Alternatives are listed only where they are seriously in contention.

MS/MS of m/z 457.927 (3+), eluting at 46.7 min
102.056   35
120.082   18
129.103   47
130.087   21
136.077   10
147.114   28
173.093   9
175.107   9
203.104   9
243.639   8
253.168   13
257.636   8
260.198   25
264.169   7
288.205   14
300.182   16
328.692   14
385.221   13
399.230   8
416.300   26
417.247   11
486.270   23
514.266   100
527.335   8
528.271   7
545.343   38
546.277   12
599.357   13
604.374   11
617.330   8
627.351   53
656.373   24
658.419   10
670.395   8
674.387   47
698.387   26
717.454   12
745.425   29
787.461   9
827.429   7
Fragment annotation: 147.114: y1, 416.300: y3, 545.343: y4, 674.387: y5, 745.425: y6, 385.221: b3, 514.266: b4, 257.636: b4^2, 627.351: b5, 698.387: b6, 827.429: b7, 129.103: y1-H2O, 130.087: y1-NH3, 527.335: y4-H2O, 264.169: y4-H2O^2, 656.373: y5-H2O, 328.692: y5-H2O^2, 253.168: b2-NH3, 486.270: a4, 599.357: a5, 670.395: a6, 102.056: immonium E
Putative peptide: IRDELAEELRK, very high, 99%
Molecular formula: C58H102N18O20 | Intensity explained: 74% | Bond coverage: 7 of 10 | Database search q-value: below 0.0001 | Protein match: Dihydroorotate dehydrogenase (quinone), mitochondrial (URA9, Q874I4) | Residues: 420-430 | Organism: Candida albicans | Order not shown by the fragments: I1-D3, L9-R10

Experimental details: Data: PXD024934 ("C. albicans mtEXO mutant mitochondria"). Material from Candida albicans was analysed. Isolated mitochondria; filter-aided sample preparation with trypsin digestion on 30 kDa spin filters; LC-MS/MS on an LTQ Orbitrap Elite. Conditions of this sample: material: isolated mitochondria; extract: FASP trypsin digest. Peptides were produced with trypsin as the protease. Instrument and fragmentation method: LTQ Orbitrap Elite, HCD.